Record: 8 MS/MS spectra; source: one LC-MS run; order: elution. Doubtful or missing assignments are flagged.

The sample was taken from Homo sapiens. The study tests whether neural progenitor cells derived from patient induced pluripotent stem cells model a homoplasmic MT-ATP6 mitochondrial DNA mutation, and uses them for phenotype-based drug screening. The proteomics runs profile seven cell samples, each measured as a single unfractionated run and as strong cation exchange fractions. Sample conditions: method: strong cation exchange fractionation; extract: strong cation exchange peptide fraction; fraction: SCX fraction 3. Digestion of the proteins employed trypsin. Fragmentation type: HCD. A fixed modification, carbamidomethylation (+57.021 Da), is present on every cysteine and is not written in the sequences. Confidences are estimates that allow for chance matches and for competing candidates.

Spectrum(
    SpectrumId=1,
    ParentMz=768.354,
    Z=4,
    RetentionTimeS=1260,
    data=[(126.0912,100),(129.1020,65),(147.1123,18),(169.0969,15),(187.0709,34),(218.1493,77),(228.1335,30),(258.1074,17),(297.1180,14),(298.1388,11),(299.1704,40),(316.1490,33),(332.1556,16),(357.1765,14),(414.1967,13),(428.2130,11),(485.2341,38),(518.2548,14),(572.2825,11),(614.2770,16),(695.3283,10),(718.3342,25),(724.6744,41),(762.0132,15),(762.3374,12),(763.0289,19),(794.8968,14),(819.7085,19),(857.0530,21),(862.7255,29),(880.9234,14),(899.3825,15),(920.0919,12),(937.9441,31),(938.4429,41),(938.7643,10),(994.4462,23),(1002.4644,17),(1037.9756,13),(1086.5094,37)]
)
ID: (+42.01)-ADAGKEGNNPAENGDAKTDQAQKAEGAGDAK
Confidence: likely, 75%
Runners-up: ADAGK(+42.01)EGNNPAENGDAKTDQAQKAEGAGDAK (unlikely, 15%)
Same sequence; the site is what is uncertain.
Fragment annotation for the leading candidate:
147.11 → y1
218.15 → y2
518.25 → y6
718.33 → y8
695.33 → y14(2+)
794.90 → y16(2+)
880.92 → y18(2+)
937.94 → y19(2+)
1002.46 → y20(2+)
1037.98 → y21(2+)
1086.51 → y22(2+)
724.67 → y22(3+)
819.71 → y25(3+)
862.73 → y26(3+)
485.23 → b5
614.28 → b6
899.38 → b9
129.10 → y1-18
316.15 → y3-17
169.10 → internal PA
187.07 → internal DA
258.11 → internal AEG
298.14 → internal PAE
938.44 → y19(2+)+i

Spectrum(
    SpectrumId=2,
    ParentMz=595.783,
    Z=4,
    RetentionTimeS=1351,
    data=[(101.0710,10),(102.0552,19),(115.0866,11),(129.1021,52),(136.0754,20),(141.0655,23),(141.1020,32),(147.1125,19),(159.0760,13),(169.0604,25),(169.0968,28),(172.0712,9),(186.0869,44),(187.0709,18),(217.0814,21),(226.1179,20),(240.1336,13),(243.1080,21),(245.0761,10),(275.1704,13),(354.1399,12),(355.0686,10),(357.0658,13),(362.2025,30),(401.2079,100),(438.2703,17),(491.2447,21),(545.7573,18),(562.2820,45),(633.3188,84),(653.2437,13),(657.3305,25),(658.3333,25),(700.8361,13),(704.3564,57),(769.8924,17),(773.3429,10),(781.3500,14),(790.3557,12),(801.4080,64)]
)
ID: ANGQENGHVKVN(+0.98)GDASPAAAESGAK
Confidence: possible, 45%
Runners-up: ANGQEN(+0.98)GHVKVNGDASPAAAESGAK (possible, 40%); ANGQ(+0.98)ENGHVKVNGDASPAAAESGAK (unlikely, 5%)
Same sequence; the site is what is uncertain.
Fragment annotation for the leading candidate:
147.11 → y1
275.17 → y3
362.20 → y4
491.24 → y5
562.28 → y6
633.32 → y7
704.36 → y8
801.41 → y9
401.21 → y9(2+)
186.09 → b2
243.11 → b3
790.36 → b16(2+)
129.10 → y1-18
169.06 → b2-17
354.14 → b4-17
781.35 → b16-18(2+)
141.07 → internal AS-18
141.10 → internal PA-28
159.08 → internal AS
169.10 → internal PA
172.07 → internal NG
187.07 → internal DA
217.08 → internal ES
240.13 → internal PAA
101.07 → immonium Q
102.06 → immonium E

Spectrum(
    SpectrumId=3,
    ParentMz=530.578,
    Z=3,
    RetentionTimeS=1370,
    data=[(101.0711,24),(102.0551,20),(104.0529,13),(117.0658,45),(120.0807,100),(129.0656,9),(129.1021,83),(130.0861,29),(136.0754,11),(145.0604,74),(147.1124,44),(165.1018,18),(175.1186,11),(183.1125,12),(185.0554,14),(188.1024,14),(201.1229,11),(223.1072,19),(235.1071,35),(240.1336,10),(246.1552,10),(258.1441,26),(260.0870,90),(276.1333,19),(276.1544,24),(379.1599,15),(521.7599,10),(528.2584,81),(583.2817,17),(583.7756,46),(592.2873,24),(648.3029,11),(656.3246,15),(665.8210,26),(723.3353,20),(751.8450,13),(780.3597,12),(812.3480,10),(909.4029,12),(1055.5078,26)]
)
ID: SGDFQGADRPGPEEK
Confidence: confident, 99%
Fragment annotation:
147.11 → y1
276.15 → y2
656.32 → y6
1055.51 → y10
528.26 → y10(2+)
592.29 → y11(2+)
665.82 → y12(2+)
723.34 → y13(2+)
751.85 → y14(2+)
145.06 → b2
260.09 → b3
129.10 → y1-18
130.09 → y1-17
258.14 → y2-18
583.28 → y11-18(2+)
583.78 → y11-17(2+)
117.07 → a2
129.07 → internal GA
276.13 → internal FQ
101.07 → immonium Q
102.06 → immonium E
120.08 → immonium F

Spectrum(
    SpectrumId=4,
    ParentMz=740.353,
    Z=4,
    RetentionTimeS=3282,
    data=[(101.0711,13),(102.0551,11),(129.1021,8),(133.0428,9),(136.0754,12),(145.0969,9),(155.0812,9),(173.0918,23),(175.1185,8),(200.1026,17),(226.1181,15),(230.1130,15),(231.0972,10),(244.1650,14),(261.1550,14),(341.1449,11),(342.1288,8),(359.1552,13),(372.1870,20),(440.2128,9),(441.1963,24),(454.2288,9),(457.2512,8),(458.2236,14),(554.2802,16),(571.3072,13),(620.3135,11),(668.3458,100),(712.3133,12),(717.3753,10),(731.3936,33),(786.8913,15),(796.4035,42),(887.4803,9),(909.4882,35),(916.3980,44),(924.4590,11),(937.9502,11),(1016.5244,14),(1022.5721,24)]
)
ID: ATAQPPTETGESSQAEENIEAVDETKPK picked at isotope +1
Confidence: probable, 90%
Fragment annotation:
244.17 → y2
717.38 → y6
887.48 → y8
1016.52 → y9
786.89 → y14(2+)
937.95 → y17(2+)
173.09 → b2
372.19 → b4
129.10 → y1-18
155.08 → b2-18
226.12 → b3-18
145.10 → a2
101.07 → immonium Q
102.06 → immonium E

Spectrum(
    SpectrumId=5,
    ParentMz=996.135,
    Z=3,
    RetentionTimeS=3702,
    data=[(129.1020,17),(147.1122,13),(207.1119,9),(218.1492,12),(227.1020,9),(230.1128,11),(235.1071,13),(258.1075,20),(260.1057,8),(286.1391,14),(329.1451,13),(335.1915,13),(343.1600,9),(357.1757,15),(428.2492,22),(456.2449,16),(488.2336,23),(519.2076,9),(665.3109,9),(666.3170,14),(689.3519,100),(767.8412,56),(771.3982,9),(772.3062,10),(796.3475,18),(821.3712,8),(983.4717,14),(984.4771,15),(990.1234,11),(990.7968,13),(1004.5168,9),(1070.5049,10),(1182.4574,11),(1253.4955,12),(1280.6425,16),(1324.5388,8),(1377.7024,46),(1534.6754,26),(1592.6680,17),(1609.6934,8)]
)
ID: QEASTGQSPEDHASLAPPLSPDHSSLEAK
Confidence: probable, 90%
Fragment annotation:
147.11 → y1
218.15 → y2
771.40 → y7
983.47 → y9
1070.50 → y10
1280.64 → y12
1377.70 → y13
689.35 → y13(2+)
258.11 → b2
329.15 → b3
1609.69 → b16
129.10 → y1-18
772.31 → b8-17
1592.67 → b16-17
796.35 → b16-18(2+)
230.11 → a2
990.12 → p-18(3+)
227.10 → internal PE
984.48 → y9+i

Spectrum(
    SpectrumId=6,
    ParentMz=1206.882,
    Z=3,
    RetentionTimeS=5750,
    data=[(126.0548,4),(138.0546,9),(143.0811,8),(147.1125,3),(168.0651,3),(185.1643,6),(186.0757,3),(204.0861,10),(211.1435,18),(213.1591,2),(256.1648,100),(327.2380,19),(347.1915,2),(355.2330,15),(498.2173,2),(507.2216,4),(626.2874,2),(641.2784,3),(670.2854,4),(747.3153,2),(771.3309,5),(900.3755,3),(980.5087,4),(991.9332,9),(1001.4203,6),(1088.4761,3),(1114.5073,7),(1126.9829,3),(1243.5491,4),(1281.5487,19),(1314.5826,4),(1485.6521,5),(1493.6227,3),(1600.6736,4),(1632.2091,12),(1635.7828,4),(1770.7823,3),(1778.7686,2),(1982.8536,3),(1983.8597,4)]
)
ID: AALVPNEERPMGTGPDPDGLDGNAELTETYCAEK picked at isotope +1
Confidence: probable, 90%
Fragment annotation:
147.11 → y1
347.19 → y3
507.22 → y4
670.29 → y5
771.33 → y6
900.38 → y7
1001.42 → y8
1114.51 → y9
1243.55 → y10
1314.58 → y11
1485.65 → y13
1600.67 → y14
1770.78 → y16
1982.85 → y18
991.93 → y18(2+)
1632.21 → y30(2+)
143.08 → b2
256.16 → b3
355.23 → b4
980.51 → b9
1635.78 → b16
327.24 → a4
185.16 → internal LV-28
213.16 → internal LV
498.22 → internal PDGLD
626.29 → internal PNEER
1983.86 → y18+i

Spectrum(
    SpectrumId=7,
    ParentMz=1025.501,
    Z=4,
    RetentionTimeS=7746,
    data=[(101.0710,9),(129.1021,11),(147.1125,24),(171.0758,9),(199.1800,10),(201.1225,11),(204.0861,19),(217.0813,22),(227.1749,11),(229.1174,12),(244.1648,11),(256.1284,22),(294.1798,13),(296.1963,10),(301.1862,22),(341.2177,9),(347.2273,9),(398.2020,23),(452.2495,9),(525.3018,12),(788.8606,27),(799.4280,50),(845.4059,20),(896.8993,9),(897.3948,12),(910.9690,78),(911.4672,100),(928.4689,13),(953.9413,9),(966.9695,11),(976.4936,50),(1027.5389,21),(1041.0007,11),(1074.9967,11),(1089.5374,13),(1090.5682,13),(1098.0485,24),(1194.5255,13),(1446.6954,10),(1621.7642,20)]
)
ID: TDPGTATN(+0.98)HQGLPAVDSEILEMPPEKADGVVEGIDVNGPK
Confidence: possible, 55%
Runners-up: TDPGTATNHQ(+0.98)GLPAVDSEILEMPPEKADGVVEGIDVNGPK (unlikely, 35%)
Same sequence; the site is what is uncertain.
Fragment annotation for the leading candidate:
147.11 → y1
244.16 → y2
301.19 → y3
799.43 → y8
928.47 → y9
1027.54 → y10
910.97 → y18(2+)
976.49 → y19(2+)
217.08 → b2
1194.53 → b12
788.86 → b16(2+)
896.90 → b18(2+)
129.10 → y1-18
398.20 → y4-17
199.18 → internal IL-28
201.12 → internal VE-28
227.17 → internal IL
229.12 → internal VE
256.13 → internal PGT
452.25 → internal PPEK
101.07 → immonium Q
897.39 → b18(2+)+i
911.47 → y18(2+)+i

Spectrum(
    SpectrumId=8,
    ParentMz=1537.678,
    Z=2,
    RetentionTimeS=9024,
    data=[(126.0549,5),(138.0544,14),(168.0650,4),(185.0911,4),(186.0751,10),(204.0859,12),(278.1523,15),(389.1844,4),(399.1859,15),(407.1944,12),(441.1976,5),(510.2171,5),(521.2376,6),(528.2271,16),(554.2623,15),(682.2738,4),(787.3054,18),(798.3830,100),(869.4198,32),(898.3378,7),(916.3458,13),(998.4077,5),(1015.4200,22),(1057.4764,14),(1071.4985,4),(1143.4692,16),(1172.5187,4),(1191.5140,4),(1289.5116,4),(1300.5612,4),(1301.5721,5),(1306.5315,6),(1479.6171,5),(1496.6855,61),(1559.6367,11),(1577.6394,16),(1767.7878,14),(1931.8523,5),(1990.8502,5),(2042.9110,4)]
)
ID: SPVDESGDEVQYGDVPVENGMAPFFEMK picked at isotope +1
Confidence: probable, 90%
Fragment annotation:
278.15 → y2
407.19 → y3
554.26 → y4
798.38 → y6
869.42 → y7
1057.48 → y9
1300.56 → y11
1496.69 → y13
1767.79 → y16
185.09 → b2
399.19 → b4
528.23 → b5
787.31 → b8
916.35 → b9
1015.42 → b10
1143.47 → b11
1306.53 → b12
1577.64 → b15
389.18 → y3-18
510.22 → b5-18
898.34 → b9-18
1289.51 → b12-17
1559.64 → b15-18
441.20 → internal PVDE
521.24 → internal PFFE
1301.57 → y11+i